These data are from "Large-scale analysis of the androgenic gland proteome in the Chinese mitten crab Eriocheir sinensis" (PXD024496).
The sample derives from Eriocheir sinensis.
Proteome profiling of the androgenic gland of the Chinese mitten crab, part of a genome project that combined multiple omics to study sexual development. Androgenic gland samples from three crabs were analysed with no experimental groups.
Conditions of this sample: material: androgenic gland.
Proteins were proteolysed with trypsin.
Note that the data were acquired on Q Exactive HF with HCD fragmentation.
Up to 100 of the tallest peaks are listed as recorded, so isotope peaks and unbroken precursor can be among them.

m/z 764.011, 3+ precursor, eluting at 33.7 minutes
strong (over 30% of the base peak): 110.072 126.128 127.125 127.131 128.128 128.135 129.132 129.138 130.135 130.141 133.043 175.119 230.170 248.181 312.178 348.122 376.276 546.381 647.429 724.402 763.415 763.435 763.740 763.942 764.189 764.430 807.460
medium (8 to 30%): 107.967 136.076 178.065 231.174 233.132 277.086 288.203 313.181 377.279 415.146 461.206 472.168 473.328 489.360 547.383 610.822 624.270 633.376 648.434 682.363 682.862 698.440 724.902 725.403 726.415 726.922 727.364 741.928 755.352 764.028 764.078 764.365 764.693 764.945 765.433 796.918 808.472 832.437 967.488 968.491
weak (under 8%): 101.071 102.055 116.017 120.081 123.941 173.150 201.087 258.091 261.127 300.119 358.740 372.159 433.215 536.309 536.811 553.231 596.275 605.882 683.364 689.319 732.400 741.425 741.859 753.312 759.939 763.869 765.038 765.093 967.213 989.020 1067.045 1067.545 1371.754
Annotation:
y1 376.276
y2 489.360
y3 546.381
y4 647.429
y5 807.460
y6 967.488
b2 201.087
b3 348.122
b4 461.206
b5 624.270
b6 753.312
b6-CH4SO 689.319
a5 596.275
int(PSD) 300.119
int(PSDD) 415.146
int(EM[+15.9949]LY) 553.231
immonium E 102.055
immonium C(cam) 133.043
immonium Y 136.076
tag ion 230.170
reporter 126.128
reporter 127.125
reporter 127.131
reporter 128.128
reporter 128.135
reporter 129.132
reporter 129.138
reporter 130.135
reporter 130.141
tag ion isotope 231.174
y1 isotope 377.279
y3 isotope 547.383
y4 isotope 648.434
y6 isotope 968.491
Proposed sequence: AEM[+15.9949]LYEGPSDDVC[+57.0215]C[+57.0215]TGIK[+229.1629] [99%]
PTMs: oxidation on M3, carbamidomethylation on C13, carbamidomethylation on C14 and a TMT 6/10/11-plex tag on K18
Formula: C92[13C]4H153N22[15N]O35S3
Matched intensity: 51%
Backbone bonds with an ion: 11 of 17
Source protein: Elongation factor 2 (EF2, I0CF14)
Residues: 355-372
Precursor neutral mass: 2289.011 Da
Stretches of unproven order: A1-E2, G7-V12